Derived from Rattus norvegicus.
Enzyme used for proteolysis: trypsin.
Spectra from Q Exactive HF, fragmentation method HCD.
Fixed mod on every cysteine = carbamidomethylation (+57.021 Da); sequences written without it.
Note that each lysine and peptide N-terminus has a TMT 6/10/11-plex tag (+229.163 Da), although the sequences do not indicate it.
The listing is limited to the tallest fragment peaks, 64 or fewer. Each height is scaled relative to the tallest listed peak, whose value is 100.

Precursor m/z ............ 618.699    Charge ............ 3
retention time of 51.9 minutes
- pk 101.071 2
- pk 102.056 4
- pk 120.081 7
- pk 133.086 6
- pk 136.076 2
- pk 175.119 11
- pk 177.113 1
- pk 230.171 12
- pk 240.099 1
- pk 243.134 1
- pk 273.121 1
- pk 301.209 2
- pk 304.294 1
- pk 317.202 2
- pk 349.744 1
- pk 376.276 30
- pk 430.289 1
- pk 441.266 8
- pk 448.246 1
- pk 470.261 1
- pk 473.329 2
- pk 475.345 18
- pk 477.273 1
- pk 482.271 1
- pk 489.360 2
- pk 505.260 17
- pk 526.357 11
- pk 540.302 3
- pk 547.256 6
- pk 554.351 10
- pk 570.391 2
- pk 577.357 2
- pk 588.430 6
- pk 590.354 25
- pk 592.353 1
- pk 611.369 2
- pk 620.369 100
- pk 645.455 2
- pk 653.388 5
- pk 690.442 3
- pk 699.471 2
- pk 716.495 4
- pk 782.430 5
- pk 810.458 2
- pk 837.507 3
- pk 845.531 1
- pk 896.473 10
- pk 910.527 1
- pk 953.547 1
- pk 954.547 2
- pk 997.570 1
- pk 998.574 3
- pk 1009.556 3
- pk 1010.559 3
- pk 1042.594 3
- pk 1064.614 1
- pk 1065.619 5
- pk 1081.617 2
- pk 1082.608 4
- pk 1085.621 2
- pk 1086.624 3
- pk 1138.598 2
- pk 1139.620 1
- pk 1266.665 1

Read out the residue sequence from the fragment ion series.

The neutral mass is 1853.075 Da for the 3+ precursor at m/z 618.699.

y-ion ladder, read starting at the C-terminus, from H2O plus a proton (19.018):
y1 376.276: +357.258 = K(+229.16)
y2 475.345: +99.069 = V
y3 588.430: +113.085 = L/I
y4 716.495: +128.065 = Q
y5 845.531: +129.036 = E
Subtract the last y ion from the whole peptide (MH+): 1008.55 = a gap of unknown composition

The b series goes from the N-terminus, and its starting value is a proton (1.007):
b2 540.302: +539.295 = a gap, perhaps F + Y, after taking off the terminal +229.16
b3 653.388: +113.086 = L/I
b4 782.430: +129.042 = E
b5 896.473: +114.043 = N
b6 1009.556: +113.083 = L/I
b7 1138.598: +129.042 = E
b8 1266.665: +128.067 = Q
Between the last b ion and the whole peptide (MH+ - H2O): 569.41 = a gap of unknown composition

Putting the steps together: <539.295>LENLEQLVK. This is not a full sequence. L = Leu or Ile.

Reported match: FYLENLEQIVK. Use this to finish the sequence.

539.295 Da is (tmt)-FY, whose residues add up to 539.295.
Total: 1853.070 Da calculated, 1853.075 Da from the precursor.

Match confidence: 99%
Marked peaks: 101.071 = immonium Q, 102.056 = immonium E, 120.081 = immonium F, 136.076 = immonium Y, 230.171 = tag ion, 376.276 = y1, 470.261 = int. LENL, 475.345 = y2, 540.302 = b2, 588.430 = y3, 592.353 = y8-H2O^2+, 653.388 = b3, 716.495 = y4, 782.430 = b4, 845.531 = y5, 896.473 = b5, 1009.556 = b6, 1010.559 = b6 iso1, 1138.598 = b7, 1266.665 = b8